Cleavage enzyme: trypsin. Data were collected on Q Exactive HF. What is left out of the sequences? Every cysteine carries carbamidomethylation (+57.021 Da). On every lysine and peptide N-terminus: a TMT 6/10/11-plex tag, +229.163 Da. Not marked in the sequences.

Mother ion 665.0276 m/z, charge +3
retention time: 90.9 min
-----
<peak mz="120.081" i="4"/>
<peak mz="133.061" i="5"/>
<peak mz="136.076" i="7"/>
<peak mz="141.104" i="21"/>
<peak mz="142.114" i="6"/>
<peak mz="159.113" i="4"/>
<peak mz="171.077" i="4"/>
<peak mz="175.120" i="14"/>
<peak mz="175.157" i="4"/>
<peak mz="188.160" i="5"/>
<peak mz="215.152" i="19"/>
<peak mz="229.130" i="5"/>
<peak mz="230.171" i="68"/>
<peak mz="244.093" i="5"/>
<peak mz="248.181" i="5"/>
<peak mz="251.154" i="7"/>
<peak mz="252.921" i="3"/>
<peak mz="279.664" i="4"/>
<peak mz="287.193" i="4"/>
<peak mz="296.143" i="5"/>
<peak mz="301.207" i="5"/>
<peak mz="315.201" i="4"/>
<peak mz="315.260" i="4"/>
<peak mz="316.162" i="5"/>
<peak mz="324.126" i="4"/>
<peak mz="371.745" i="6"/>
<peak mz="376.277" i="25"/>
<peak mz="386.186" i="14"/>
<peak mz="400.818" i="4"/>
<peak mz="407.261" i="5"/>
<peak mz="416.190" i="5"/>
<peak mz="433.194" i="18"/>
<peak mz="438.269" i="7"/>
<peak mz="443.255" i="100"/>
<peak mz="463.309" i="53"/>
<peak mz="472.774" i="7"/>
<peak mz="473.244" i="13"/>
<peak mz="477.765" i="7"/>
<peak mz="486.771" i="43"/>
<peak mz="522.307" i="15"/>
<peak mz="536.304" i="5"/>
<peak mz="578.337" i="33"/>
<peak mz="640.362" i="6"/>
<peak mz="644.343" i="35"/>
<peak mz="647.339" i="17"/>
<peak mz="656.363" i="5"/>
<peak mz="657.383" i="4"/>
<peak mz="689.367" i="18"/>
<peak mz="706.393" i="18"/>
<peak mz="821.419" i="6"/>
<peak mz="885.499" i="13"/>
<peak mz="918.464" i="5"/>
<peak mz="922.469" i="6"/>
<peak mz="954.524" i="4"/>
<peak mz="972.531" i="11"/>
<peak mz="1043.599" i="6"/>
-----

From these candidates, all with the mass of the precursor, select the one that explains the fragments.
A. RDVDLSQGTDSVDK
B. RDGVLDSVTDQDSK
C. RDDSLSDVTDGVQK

Option B.

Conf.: 0.99
Peak annotations:
376.277  y1
463.309  y2
578.337  y3
706.393  y4
821.419  y5
922.469  y6
251.154  b2^2
279.664  b3^2
657.383  b4
885.499  b6
443.255  b6^2
972.531  b7
486.771  b7^2
536.304  b8^2
644.343  b10^2
689.367  y4-17
640.362  b4-17
954.524  b7-18
477.765  b7-18^2
244.093  internal DQ
230.171  tag ion